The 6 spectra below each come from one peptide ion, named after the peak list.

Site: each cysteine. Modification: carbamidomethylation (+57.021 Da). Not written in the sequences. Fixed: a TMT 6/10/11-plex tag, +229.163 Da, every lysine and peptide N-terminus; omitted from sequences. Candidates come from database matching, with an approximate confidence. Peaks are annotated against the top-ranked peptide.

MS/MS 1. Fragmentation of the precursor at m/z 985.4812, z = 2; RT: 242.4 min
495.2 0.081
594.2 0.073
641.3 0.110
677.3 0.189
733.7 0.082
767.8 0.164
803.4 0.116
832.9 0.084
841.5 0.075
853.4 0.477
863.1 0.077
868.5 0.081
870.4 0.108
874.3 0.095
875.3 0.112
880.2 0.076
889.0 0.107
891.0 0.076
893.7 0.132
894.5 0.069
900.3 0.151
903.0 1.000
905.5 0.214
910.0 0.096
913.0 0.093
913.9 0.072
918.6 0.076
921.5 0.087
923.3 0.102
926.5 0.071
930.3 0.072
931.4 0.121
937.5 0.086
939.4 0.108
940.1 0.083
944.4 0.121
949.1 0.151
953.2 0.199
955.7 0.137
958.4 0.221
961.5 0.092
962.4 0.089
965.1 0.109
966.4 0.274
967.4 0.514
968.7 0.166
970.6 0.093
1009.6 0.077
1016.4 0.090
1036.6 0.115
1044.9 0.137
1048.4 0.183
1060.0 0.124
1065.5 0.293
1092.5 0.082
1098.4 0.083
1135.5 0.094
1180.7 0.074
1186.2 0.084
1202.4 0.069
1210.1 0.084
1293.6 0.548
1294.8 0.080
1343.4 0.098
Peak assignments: y7 677.3, y9 +DI 905.5, b5 803.4, b6 +Y 966.4, b7 +V 1065.5, b8 +D 1180.7, b9 +I 1293.6
Rank 1: EEADEYVDIGALNGVF (strong, 85%)

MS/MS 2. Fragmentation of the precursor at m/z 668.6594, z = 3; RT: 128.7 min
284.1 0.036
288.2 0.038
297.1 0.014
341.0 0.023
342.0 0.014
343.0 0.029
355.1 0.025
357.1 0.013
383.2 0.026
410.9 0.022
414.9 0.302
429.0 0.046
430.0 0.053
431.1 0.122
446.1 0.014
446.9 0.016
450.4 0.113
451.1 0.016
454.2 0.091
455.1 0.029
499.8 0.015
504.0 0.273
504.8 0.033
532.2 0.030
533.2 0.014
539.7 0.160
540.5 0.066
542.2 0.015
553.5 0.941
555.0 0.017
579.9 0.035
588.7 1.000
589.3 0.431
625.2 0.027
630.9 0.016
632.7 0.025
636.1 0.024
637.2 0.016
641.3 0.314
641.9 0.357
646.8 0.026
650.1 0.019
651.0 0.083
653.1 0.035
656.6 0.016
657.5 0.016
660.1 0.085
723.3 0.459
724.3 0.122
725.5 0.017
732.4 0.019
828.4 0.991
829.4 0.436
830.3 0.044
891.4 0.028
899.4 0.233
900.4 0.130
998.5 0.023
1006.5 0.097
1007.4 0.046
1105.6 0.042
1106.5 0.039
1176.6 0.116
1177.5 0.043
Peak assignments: y2 +LR 288.2, y4 +ED 532.2, y7 +PAQ 828.4, y7^2 414.9, y8 +A 899.4, y8^2 450.4, y9 +V 998.5, y12^2 +PAD 641.3, b5 723.3, b7 +PA 891.4, b8 +D 1006.5, b9 +V 1105.6, b9^2 553.5, b10 +A 1176.6, b10^2 588.7, b10-98^2 539.7, b10-18^2 579.9, b8^2 or b9-98^2 504.0, b5 13C 724.3, y7 13C 829.4, y8 13C 900.4, b8 13C 1007.4, b10 13C 1177.5
Rank 1: SAS(ph)PAPADVAPAQEDLR (strong, 85%) / S(ph)ASPAPADVAPAQEDLR (very weak, 15%)
Same sequence; the site is what is uncertain.

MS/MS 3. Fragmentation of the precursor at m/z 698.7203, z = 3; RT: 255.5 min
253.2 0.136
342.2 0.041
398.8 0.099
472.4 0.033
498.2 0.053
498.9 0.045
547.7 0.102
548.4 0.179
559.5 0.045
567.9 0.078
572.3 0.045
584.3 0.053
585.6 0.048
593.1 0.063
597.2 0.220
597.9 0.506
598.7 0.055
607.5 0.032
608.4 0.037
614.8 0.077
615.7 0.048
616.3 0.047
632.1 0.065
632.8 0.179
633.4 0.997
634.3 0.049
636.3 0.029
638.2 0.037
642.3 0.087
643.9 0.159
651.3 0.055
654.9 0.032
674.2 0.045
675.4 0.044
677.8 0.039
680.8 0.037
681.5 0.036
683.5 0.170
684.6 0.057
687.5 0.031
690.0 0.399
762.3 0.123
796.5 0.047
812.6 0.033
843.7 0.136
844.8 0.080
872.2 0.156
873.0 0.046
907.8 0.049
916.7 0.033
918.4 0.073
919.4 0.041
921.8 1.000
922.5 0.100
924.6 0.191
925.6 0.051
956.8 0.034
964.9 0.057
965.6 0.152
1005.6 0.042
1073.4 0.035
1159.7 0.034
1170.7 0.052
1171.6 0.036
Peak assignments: y2 +SF 253.2, y5 +YGV 572.3, y9 1073.4, y10 +P 1170.7, b4 584.3, b5 +V 683.5, b6 +L 796.5, b6^2 398.8, b7 +Q 924.6, b9^2 +PI 567.9, b10^2 +M 633.4, b12^2 +QE 762.3, b13^2 +Y 843.7, b14^2 +G 872.2, b15^2 +V 921.8, b5 13C 684.6, b7 13C 925.6, y10 13C 1171.6
Rank 1: GIIAVLQPIMQEYGVSF (strong, 90%)

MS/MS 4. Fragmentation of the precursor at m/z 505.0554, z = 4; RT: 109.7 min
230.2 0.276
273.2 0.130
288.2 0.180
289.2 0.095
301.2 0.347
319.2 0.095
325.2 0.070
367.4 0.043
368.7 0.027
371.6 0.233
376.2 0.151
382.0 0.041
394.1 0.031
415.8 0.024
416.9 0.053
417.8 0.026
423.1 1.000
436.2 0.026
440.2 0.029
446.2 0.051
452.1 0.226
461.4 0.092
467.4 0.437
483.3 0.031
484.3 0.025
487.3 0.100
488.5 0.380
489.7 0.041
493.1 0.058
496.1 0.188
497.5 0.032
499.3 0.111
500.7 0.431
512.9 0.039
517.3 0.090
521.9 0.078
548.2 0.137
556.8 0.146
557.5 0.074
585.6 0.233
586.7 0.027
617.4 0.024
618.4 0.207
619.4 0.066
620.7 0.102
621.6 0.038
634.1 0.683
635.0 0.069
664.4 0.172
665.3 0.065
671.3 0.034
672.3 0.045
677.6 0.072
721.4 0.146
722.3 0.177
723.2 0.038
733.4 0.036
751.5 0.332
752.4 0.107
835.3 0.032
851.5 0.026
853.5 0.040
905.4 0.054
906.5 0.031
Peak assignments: y1 +K 376.2, y3 +LE 618.4, y4^2 +K 488.5, y5^2 +H 556.8, y6^2 +G 585.6, y7^2 +P 634.1, y7^3 423.1, y8^2 +S 677.6, y8^3 452.1, b3 +SLS 517.3, b4 +F 664.4, b5 +S 751.5, b7 +PG 905.4, b8^2 +H 521.9, b9^3 +K 467.4, y2-18 487.3, b5-18 733.4, parent-18^4 500.7, y3 13C 619.4, b4 13C 665.3, b5 13C 752.4, b7 13C 906.5
Rank 1: SLSFSPGHKLEK (very strong, 99%)

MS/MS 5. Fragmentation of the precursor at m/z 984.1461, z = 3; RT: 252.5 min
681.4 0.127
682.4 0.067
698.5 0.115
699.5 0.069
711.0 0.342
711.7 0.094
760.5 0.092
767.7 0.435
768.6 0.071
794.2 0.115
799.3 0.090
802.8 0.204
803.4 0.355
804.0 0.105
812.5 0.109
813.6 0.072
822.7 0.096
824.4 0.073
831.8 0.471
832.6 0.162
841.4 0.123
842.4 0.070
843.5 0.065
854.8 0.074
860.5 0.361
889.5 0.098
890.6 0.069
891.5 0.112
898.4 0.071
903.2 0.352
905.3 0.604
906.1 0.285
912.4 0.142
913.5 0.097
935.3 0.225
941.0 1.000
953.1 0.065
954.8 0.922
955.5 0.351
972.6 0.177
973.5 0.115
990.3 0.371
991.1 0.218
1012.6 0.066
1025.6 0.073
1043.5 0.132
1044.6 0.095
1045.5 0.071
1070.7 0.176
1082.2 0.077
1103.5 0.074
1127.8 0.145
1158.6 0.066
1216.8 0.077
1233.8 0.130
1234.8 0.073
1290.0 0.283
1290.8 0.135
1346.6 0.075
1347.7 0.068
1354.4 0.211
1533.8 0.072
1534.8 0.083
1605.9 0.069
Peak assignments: y6 698.5, y7 +N 812.5, y8 +C 972.6, y9 +A 1043.5, y12 +GFV 1346.6, b5 760.5, b6 +E 889.5, b12^2 711.0, b13 +L 1533.8, b13^2 767.7, b14^2 +A 802.8, b15^2 +G 831.8, b16^2 +F 905.3, b17^2 +V 954.8, b18^2 +A 990.3, y8-17 955.5, y9-18 1025.6, b10-18 1216.8, b14-18^2 794.2, b15-18^2 822.7, b23^2 or y11 1290.0, y7 13C 813.6, b6 13C 890.6, y8 13C 973.5, y9 13C 1044.6, y12 13C 1347.7, b13 13C 1534.8
Rank 1: MVNSVEGCAGDALAGFVACNPDLQLL (strong, 90%)

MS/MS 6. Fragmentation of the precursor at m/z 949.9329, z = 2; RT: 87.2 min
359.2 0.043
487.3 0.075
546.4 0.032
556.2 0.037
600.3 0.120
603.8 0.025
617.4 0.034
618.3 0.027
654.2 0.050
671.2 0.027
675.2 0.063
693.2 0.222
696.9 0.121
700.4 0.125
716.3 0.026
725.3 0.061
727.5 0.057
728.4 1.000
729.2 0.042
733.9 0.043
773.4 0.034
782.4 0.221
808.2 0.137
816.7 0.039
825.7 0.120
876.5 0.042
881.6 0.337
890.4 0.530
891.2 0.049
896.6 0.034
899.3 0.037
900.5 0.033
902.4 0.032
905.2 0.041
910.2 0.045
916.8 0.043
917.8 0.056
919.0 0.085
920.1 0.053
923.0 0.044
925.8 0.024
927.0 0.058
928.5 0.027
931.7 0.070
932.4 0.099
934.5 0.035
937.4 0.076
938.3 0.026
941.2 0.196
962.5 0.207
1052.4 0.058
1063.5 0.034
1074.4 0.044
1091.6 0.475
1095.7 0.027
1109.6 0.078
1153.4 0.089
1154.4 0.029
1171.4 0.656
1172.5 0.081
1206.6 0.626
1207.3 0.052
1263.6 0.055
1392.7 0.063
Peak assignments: y7 693.2, y8 +N(deam) 808.2, y9 +E 937.4, y10 +H 1074.4, y11 +P 1171.4, b1 +E 359.2, b2 +Q 487.3, b3 +L 600.3, b4 +Q 728.4, b6 +PH 962.5, b7 +E 1091.6, b8 +N(deam) 1206.6, b9 +G 1263.6, b10 +E 1392.7, b10^2 696.9, b12^2 +GN 782.4, b14^2 +SE 890.4, y7-18 675.2, y11-18 1153.4, b14-18^2 881.6, a4 700.4, a6 934.5, parent-18^2 941.2, b4 13C 729.2, y9 13C 938.3, y11 13C 1172.5
Rank 1: EQLQPHEN(deam)GEGNSET (very strong, 99%)

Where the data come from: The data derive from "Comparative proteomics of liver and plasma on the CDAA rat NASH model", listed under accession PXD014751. The sample is from Rattus norvegicus. Protease used: trypsin. The spectra come from Orbitrap Fusion Lumos, and fragmentation was by CID. MS2 resolution: low (0.5 m/z tolerance).